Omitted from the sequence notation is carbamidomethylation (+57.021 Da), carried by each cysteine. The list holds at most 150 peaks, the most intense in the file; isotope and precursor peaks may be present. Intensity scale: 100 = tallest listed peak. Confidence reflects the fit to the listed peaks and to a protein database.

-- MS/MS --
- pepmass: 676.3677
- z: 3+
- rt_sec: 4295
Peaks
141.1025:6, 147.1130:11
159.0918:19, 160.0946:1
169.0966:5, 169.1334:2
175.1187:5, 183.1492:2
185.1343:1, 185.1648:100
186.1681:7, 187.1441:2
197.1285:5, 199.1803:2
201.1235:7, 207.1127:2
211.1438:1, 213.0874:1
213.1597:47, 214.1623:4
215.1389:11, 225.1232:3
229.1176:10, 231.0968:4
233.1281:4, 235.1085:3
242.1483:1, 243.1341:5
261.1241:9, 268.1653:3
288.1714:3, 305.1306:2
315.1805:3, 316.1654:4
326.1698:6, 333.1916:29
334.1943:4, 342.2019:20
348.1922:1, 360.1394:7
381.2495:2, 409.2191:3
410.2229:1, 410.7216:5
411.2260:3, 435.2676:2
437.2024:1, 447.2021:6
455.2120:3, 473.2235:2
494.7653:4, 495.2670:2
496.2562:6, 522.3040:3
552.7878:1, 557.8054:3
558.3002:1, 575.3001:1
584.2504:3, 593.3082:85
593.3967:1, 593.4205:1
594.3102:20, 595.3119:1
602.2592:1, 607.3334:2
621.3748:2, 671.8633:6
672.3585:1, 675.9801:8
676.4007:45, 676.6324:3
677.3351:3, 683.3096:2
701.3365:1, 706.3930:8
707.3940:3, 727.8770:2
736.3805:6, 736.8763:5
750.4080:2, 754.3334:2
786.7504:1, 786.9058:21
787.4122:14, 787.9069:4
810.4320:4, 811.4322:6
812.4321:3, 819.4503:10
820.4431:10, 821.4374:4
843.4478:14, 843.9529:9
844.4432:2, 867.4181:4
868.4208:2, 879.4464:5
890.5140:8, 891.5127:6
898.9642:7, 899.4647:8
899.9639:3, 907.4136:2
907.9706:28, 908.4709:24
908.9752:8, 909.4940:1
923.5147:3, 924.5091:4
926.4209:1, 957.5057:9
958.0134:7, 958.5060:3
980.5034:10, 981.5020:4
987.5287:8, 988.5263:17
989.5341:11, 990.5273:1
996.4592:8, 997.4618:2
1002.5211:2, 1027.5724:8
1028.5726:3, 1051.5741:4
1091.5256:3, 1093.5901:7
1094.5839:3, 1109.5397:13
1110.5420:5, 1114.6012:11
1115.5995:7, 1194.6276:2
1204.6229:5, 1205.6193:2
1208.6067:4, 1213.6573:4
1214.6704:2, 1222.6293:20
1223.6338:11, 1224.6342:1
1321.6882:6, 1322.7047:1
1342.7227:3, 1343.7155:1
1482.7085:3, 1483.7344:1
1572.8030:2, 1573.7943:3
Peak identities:
147.1130  y1 +K
333.1916  y2 +W
496.2562  y3 +Y
593.3082  y4 +P
706.3930  y5 +I
890.5140  y7 +AL
1027.5724  y8 +H
1114.6012  y9 +S
557.8054  y9++
607.3334  y10++ +V
1342.7227  y11 +E
671.8633  y11++
736.3805  y12++ +E
1572.8030  y13 +T
786.9058  y13++
843.4478  y14++ +L
907.9706  y15++ +E
957.5057  y16++ +V
213.1597  b2 +IV
342.2019  b3 +E
1208.6067  b11
1321.6882  b12 +L
315.1805  y2-H2O
316.1654  y2-NH3
575.3001  y4-H2O
727.8770  y12-NH3++
898.9642  y15-H2O++
185.1648  a2
183.1492  IP-CO internal
187.1441  LT-CO internal
197.1285  LT-H2O internal
201.1235  VE-CO internal
211.1438  IP internal
213.0874  TE-H2O internal
215.1389  LT internal
225.1232  EL-H2O internal
229.1176  VE internal
231.0968  TE internal
233.1281  PY-CO internal
243.1341  EL internal
261.1241  PY internal
360.1394  TEE internal
409.2191  SHAL internal
435.2676  HALI internal
447.2021  PYW internal
473.2235  ELTE internal
159.0918  imm W
160.0946  imm W isotope
186.1681  a2 isotope
214.1623  b2 isotope
334.1943  y2 isotope
410.2229  SHAL internal isotope
594.3102  y4 isotope
595.3119  y4 2nd isotope
707.3940  y5 isotope
736.8763  y12++ isotope
787.4122  y13++ isotope
787.9069  y13++ 2nd isotope
843.9529  y14++ isotope
891.5127  y7 isotope
899.4647  y15-H2O++ isotope
899.9639  y15-H2O++ 2nd isotope
908.4709  y15++ isotope
908.9752  y15++ 2nd isotope
958.0134  y16++ isotope
1028.5726  y8 isotope
1115.5995  y9 isotope
1343.7155  y11 isotope
1573.7943  y13 isotope
Matches: {"IVELTEEVSHALIPYWK": 0.99}
Molecular formula: C96H147N21O27 | Calculated mass: 2026.0775 Da | Share of listed intensity explained: 66% | Bond coverage: 16 of 16

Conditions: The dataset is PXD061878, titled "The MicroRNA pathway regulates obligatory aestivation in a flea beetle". The sample derives from Psylliodes chrysocephalus. Recorded for this sample: material: whole body, adult females (pool of 4). Digestion: trypsin. Instrument: Q Exactive; fragmentation: HCD.